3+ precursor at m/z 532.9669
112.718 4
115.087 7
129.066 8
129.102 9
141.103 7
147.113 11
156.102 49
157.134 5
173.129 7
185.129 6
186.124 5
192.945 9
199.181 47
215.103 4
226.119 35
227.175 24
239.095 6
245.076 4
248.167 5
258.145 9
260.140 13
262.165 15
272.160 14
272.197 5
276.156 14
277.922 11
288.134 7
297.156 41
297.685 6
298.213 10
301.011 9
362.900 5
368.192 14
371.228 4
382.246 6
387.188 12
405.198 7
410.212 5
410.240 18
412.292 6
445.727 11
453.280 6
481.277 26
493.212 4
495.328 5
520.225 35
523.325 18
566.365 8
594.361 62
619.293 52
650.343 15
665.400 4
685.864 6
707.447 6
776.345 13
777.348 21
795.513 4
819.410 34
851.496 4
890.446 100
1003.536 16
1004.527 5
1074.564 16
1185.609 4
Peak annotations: 147.113 y(1) | 276.156 y(2) | 405.198 y(3) | 520.225 y(4) | 619.293 y(5) | 819.410 y(6) | 410.212 y(6)^2+ | 890.446 y(7) | 445.727 y(7)^2+ | 1003.536 y(8) | 1074.564 y(9) | 650.343 y(11)^2+ | 685.864 y(12)^2+ | 227.175 b(2) | 298.213 b(3) | 523.325 b(5) | 594.361 b(6) | 707.447 b(7) | 129.102 y(1)-H2O | 258.145 y(2)-H2O | 387.188 y(3)-H2O | 1185.609 y(10)-NH3 | 199.181 a(2) | 495.328 a(5) | 566.365 a(6) | 157.134 internal IA-CO | 185.129 internal IA | 215.103 internal VD | 226.119 internal PQ | 245.076 internal DE | 272.160 internal AK(+72.02) | 297.156 internal APQ | 368.192 internal APQA | 371.228 internal AK(+72.02)V | 410.240 internal IAPQ | 481.277 internal PQAIA
ID: IIAPQAIAK(+72.02)VDEEK
Assignment confidence: probable, 90%
Mods: lactylation on K9; Chemical formula: C71H121N17O24; Precursor mass error: +1.1 ppm; Matched intensity: 74%; Bond coverage: 11 of 13; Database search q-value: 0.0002; Source protein: Myosin heavy chain, muscle isoform X5 (LOC113201709, A0A9C6XQK9); Protein positions: 732-745

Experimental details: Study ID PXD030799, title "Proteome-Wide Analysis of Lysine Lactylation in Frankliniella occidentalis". Sample source (organism): Frankliniella sp. BIOUG14947-G11. Experimental condition: material: whole insect; extract: anti-lactyllysine immunoaffinity enrichment. Protease used: trypsin. How were the spectra acquired? On Q Exactive HF, using HCD.